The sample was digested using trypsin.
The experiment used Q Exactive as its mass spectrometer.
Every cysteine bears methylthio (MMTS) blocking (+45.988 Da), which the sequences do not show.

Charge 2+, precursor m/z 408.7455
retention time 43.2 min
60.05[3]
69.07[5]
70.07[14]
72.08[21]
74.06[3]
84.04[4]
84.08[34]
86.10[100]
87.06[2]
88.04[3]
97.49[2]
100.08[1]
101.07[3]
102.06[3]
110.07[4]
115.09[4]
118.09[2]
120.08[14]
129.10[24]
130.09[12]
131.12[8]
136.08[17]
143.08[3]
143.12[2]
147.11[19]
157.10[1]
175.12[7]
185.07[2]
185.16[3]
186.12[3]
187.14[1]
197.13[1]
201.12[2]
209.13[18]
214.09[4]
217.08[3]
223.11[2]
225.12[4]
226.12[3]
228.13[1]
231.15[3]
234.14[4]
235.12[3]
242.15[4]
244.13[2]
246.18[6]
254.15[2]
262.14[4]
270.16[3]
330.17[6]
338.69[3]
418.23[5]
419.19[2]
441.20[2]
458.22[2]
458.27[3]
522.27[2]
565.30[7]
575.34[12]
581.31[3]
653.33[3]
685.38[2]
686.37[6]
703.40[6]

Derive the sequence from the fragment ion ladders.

The precursor sits at m/z 408.7455 with charge 2+, so the neutral mass is 815.476 Da.

y-ion ladder, read starting at the C-terminus, from H2O plus a proton (19.018):
y1 147.11: +128.09 = K
y2 246.18: +99.07 = V
y? 575.34: +329.16 = unidentified residues
y? 703.40: +128.06 = Q
Delta mass, final y ion to intact peptide (MH+): 113.08 = L/I

In the b series, reading runs from the N-terminus and begins at a proton (1.007):
b2 242.15: +241.14 = a gap that may be L/I + Q (this step gives no order)
b4 458.22: +216.07 = a gap that may be D + T, or E + S (this step gives no order)
From the last b ion to the whole peptide (MH+ - H2O): 340.25 = unidentified residues

Between the cleavages of b 458.22 and y 246.18, by the precursor mass: 113.09 = L/I

Partial sequence: LQ{216.07}LVK. L is written for L/I.

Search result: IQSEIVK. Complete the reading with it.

The gap of 216.07 is SE, calculated 216.075.
Calculated mass 815.475 Da; observed 815.476 Da.

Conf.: 98%
Peak assignments:
- immonium S, 60.05
- immonium V, 72.08
- immonium E-H2O, 84.04
- immonium K-NH3, 84.08
- immonium L/I, 86.10
- immonium Q, 101.07
- immonium E, 102.06
- y1-H2O, 129.10
- y1-NH3, 130.09
- y1, 147.11
- internal-SE, 217.08
- b2-NH3, 225.12
- b2, 242.15
- y2, 246.18
- internal-SEI, 330.17
- b4-NH3, 441.20
- b4, 458.22
- y5, 575.34
- y6-H2O, 685.38
- y6-NH3, 686.37
- y6, 703.40